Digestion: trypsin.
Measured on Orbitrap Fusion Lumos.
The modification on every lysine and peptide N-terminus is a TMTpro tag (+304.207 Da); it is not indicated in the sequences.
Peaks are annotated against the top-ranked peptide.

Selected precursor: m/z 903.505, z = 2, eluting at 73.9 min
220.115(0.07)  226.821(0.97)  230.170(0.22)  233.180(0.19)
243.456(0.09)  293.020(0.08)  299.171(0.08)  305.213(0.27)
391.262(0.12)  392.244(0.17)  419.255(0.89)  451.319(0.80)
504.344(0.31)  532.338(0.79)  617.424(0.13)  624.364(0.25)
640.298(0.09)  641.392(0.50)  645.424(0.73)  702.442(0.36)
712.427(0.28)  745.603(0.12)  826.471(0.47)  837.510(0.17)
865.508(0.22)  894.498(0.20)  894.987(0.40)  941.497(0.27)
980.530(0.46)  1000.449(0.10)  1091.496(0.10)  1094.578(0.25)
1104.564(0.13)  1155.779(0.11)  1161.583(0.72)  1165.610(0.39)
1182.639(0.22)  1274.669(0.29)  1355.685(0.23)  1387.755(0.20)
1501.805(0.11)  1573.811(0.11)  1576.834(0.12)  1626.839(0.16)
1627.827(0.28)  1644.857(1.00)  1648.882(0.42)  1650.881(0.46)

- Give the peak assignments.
  y1 at 451.319 | y2 at 641.392 | y3 at 712.427 | y4 at 826.471 | y5 at 941.497 | y6 at 1104.564 | y7 at 1161.583 | y8 at 1274.669 | y9 at 1387.755 | b1 at 419.255 | b2 at 532.338 | b3 at 645.424 | b4 at 702.442 | b5 at 865.508 | b6 at 980.530 | b7 at 1094.578 | b8 at 1165.610 | b9 at 1355.685 | y2-NH3 at 624.364 | a1 at 391.262 | a2 at 504.344 | a3 at 617.424 | a5 at 837.510 | prec-H2O++ at 894.498 | prec-NH3++ at 894.987 | intact tag at 305.213

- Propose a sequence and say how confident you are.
  NLLGYDNAW[+3.9949]K, good

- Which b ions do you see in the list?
  b1, b2, b3, b4, b5, b6, b7, b8 and b9.

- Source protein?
  LysM domain-containing protein (Bd0063, Q6MRL4), residues 278 to 287.